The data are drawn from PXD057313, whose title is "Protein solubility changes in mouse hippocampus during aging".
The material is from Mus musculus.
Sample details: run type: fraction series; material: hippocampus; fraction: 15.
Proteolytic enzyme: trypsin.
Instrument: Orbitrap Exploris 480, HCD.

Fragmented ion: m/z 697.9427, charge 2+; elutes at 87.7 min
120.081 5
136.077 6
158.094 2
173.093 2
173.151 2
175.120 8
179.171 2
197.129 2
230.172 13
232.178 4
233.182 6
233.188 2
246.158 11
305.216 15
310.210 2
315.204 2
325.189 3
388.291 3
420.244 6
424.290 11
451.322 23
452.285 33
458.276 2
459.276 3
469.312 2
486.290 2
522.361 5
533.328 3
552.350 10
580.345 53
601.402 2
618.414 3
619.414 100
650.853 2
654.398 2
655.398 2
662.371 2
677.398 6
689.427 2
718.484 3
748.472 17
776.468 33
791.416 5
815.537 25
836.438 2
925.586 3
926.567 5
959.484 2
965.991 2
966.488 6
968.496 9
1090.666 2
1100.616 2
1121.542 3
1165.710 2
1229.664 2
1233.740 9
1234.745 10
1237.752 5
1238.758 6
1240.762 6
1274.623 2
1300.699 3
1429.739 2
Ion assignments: 451.32: y1 | 522.36: y2 | 619.41: y3 | 718.48: y4 | 815.54: y5 | 452.29: b1 | 580.35: b2 | 677.40: b3 | 776.47: b4 | 601.40: y3-H2O | 926.57: y6-NH3 | 424.29: a1 | 552.35: a2 | 748.47: a4 | 689.43: p-NH3^2+ | 197.13: PV internal | 325.19: QPV internal | 120.08: imm(F) | 305.22: cleaved tag
Best candidate: (tmtpro)-FQPVPAK(tmtpro)
Probability: 99%
Could also be: none
Mods: a TMTpro tag on the N-terminus and a TMTpro tag on K7
Cleavages seen: 6 of 6
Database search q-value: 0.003
Source protein: [F-actin]-monooxygenase MICAL3 (Mical3, Q8CJ19)
Measured neutral mass: 1393.871 Da
Order taken from the database: none